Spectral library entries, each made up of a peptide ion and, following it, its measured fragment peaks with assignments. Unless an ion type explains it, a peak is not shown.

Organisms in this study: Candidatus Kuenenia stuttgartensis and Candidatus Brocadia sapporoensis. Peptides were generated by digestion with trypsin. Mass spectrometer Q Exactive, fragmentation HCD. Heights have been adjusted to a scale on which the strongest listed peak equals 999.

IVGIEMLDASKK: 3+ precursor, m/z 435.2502
102.056 163 immonium E
104.054 199 immonium M
129.103 999 y1-18
130.087 242 y1-17
147.113 331 y1
185.166 748 a2
213.160 148 b2
258.182 133 y2-17
275.209 141 y2
300.157 208 int GIE
362.242 131 y3
433.279 223 y4
452.240 97 y8-18^2
548.306 283 y5
661.391 214 y6
792.432 209 y7
921.474 226 y8
Posterior probability: 0.99

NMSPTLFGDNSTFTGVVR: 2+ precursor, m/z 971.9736
171.113 150 int PT-28
175.120 381 y1
181.098 340 int PT-18
199.109 244 int PT
218.097 167 a2
229.065 307 b2-17
246.092 692 b2
268.130 198 int SPT-18
286.140 126 int SPT
294.183 279 int PTL-18
312.194 166 int PTL
333.124 213 b3
430.280 127 y4
531.332 139 y5
678.396 133 y6
779.449 128 y7
866.480 152 y8
980.522 457 y9
1095.547 167 y10
1152.570 999 y11
1299.639 940 y12
1412.724 218 y13
1610.830 437 y15
1697.862 112 y16
Posterior probability: 0.99

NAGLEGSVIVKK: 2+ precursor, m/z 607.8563
129.102 754 y1-18
130.086 85 y1-17
143.118 174 int GL-28
147.112 145 y1
158.092 607 a2
169.060 192 b2-17
171.112 100 int GL
186.087 999 b2
213.159 49 int VI
226.081 97 b3-17
226.118 56 int GSV-18
228.170 140 int VK
243.108 457 b3
243.133 53 int LE
244.128 57 int GSV
257.196 68 y2-18
275.207 265 y2
300.154 51 int GLE
356.192 48 b4
357.212 117 int GSVI
373.171 58 int EGSV
374.275 191 y3
487.359 126 y4
730.480 266 y7
841.512 85 y8-18
859.522 320 y8
972.606 93 y9
1029.627 287 y10
Posterior probability: 0.99